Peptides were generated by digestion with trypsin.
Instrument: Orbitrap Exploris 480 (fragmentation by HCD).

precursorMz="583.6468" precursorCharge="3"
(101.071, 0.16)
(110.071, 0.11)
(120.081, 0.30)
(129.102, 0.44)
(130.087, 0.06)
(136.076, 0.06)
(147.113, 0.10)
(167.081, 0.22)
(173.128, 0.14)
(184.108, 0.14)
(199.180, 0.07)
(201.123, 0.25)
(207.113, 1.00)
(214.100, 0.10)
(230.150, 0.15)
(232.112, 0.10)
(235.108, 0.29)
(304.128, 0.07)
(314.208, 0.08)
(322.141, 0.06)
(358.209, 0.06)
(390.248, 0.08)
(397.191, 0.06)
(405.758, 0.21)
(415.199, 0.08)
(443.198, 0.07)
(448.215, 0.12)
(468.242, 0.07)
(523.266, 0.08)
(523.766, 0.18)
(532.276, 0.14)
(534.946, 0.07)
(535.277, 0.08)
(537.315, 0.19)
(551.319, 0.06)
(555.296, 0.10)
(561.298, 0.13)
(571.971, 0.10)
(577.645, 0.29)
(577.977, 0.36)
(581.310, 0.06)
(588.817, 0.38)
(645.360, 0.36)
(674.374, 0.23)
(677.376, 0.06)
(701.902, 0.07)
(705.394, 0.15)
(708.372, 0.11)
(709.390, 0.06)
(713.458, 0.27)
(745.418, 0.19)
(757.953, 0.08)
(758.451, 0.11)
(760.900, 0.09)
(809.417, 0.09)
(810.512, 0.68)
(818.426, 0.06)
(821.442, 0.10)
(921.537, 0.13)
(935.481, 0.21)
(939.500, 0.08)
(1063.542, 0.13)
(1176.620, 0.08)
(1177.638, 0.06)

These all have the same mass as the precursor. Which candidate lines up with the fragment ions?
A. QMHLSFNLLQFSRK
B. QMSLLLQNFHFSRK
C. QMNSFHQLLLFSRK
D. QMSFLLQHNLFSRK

Option B.

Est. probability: 0.99
Peak identities:
m/z 101.071: a(1)
m/z 110.071: immonium H
m/z 120.081: immonium F
m/z 129.102: y(1)-H2O
m/z 130.087: y(1)-NH3
m/z 147.113: y(1)
m/z 173.128: int. SL-CO
m/z 201.123: int. SL
m/z 207.113: int. FS-CO
m/z 232.112: a(2)
m/z 235.108: int. FS
m/z 314.208: int. SLL
m/z 390.248: y(3)
m/z 443.198: b(4)-NH3
m/z 468.242: y(7)^2
m/z 523.266: y(8)-H2O^2
m/z 523.766: y(8)-NH3^2
m/z 532.276: y(8)^2
m/z 537.315: y(4)
m/z 555.296: b(5)-H2O
m/z 577.645: prec-H2O^3
m/z 577.977: prec-NH3^3
m/z 588.817: y(9)^2
m/z 645.360: y(10)^2
m/z 674.374: y(5)
m/z 701.902: y(11)^2
m/z 745.418: y(12)^2
m/z 821.442: y(6)
m/z 935.481: y(7)
m/z 1063.542: y(8)
m/z 1176.620: y(9)